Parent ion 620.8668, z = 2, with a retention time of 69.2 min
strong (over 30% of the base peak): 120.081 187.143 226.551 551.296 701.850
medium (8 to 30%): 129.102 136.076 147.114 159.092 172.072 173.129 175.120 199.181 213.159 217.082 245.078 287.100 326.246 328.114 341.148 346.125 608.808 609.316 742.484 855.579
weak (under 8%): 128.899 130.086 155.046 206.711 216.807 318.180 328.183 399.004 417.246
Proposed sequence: GNDVIIVLVGNK (prob. 0.99)
Modified residues: none
Formula: C55H97N15O17
Error: +0.3 ppm
Explained intensity: 26%
Order taken from the database: G1-N2, I6-L8, G10-N11
Assigned peaks: 287.100 is b3, 742.484 is y7, 129.102 is y1-H2O, 855.579 is y8, 326.246 is VII internal, 172.072 is b2, 147.114 is y1, 130.086 is y1-NH3, 155.046 is b2-NH3, 318.180 is y3, 417.246 is y4

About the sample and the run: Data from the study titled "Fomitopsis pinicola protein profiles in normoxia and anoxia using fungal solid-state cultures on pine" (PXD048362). Sample source (organism): Fomitopsis pinicola. Digested with trypsin. The mass spectrometer used for acquisition was Orbitrap Exploris 480.